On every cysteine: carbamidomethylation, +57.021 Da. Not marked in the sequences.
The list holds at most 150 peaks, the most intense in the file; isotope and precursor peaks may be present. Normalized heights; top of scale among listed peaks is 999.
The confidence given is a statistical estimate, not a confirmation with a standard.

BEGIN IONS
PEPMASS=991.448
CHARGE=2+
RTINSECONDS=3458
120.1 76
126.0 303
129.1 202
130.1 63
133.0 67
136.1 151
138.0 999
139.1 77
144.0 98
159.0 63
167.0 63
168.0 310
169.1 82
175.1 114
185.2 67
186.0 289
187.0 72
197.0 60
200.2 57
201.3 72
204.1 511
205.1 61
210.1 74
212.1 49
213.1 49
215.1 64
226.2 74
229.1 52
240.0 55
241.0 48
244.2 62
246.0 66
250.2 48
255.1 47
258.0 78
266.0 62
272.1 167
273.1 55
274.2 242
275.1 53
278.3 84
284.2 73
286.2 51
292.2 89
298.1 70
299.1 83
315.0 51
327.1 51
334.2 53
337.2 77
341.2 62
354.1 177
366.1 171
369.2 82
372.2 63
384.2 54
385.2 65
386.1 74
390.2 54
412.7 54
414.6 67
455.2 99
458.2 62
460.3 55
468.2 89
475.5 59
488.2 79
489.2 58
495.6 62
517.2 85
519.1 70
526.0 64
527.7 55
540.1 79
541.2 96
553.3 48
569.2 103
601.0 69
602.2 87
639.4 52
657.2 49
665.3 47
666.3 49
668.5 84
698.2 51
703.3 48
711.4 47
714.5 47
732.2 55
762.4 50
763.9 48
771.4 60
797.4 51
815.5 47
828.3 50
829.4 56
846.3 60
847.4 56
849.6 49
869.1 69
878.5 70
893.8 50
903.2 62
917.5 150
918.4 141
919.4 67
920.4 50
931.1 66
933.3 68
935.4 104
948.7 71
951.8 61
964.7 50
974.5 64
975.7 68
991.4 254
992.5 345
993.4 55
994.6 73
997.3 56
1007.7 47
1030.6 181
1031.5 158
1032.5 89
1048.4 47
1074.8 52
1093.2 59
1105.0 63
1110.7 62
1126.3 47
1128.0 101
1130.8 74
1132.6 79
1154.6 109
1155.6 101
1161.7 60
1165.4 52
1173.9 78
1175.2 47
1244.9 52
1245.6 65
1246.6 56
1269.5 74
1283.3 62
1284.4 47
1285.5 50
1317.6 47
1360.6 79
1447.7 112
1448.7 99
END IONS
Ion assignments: y1 (175.1) | y2 (272.1) | y4 (488.2) | y7 (847.4) | y8 (918.4) | y9 (1031.5) | y11 (1245.6) | y12 (1360.6) | y13 (1447.7) | b2 (258.0) | b3 (372.2) | y2-NH3 (255.1) | y3-NH3 (384.2) | y7-H2O (829.4) | b2-H2O (240.0) | b3-H2O (354.1) | b4-H2O (517.2) | b8-H2O (933.3) | imm Y (136.1) | y8 isotope (919.4) | y9 isotope (1032.5) | y11 isotope (1246.6) | y13 isotope (1448.7)
Top hit: EQNYSDDVLAN(deam)MISEPR
Confidence: leaning, 65%

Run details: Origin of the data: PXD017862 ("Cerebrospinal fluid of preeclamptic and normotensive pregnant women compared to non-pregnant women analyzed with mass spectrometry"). The sample was sourced from Homo sapiens. Sample conditions: material: cerebrospinal fluid; clinical group: non-pregnant. Cleavage enzyme: trypsin. Spectra were acquired by HCD fragmentation; the instrument was Orbitrap Fusion Lumos. Low-resolution MS/MS; allow 0.5 m/z on fragment masses.